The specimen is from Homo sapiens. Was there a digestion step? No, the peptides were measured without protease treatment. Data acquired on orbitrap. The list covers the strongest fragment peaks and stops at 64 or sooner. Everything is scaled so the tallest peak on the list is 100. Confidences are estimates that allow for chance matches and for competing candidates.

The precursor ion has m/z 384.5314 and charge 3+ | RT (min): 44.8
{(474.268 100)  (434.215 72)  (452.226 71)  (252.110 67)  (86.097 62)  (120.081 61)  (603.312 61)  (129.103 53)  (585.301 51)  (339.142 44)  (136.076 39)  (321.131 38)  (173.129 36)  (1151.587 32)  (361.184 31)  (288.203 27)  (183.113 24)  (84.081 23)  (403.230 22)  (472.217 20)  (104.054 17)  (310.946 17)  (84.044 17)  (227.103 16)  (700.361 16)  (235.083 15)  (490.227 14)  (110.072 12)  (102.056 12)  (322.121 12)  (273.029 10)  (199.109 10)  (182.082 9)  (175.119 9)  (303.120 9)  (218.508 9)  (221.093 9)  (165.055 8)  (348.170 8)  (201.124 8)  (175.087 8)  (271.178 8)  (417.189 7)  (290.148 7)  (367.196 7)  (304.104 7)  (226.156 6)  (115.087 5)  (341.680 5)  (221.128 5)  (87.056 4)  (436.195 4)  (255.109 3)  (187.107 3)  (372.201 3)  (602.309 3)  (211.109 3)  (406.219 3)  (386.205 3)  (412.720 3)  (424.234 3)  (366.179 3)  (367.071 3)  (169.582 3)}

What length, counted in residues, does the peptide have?
Length: 10 residues.

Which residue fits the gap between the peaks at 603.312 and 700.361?
The observed gap, 97.049, agrees with the residue mass of proline (P), 97.053.

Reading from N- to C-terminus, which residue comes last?
L/I = leucine or isoleucine.

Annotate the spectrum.
288.203 y2 +RI; 403.230 y3 +D; 474.268 y4 +A; 603.312 y5 +E; 700.361 y6 +P; 252.110 b2 +NH; 339.142 b3 +S; 452.226 b4 +L; 271.178 y2-NH3; 386.205 y3-NH3; 585.301 y5-H2O; 341.680 y6-H2O 2+; 235.083 b2-NH3; 321.131 b3-H2O; 434.215 b4-H2O; 366.179 b7-H2O 2+; 87.056 a1; 424.234 a4; 1151.587 precursor; 173.129 internal SL-CO; 183.113 internal SL-H2O; 199.109 internal PE-CO; 201.124 internal SL; 227.103 internal PE; 472.217 internal EADR; 84.044 immonium E-H2O; 86.097 immonium L/I; 102.056 immonium E; 110.072 immonium H

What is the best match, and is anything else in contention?
NHSLPEADRI
Confidence: 0.99

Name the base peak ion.
m/z 474.268 corresponds to y4, i.e. the last 4 residues (ADRI), charge 1+.

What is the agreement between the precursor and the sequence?
Against the calculated m/z of 384.5316, the error is -0.6 ppm.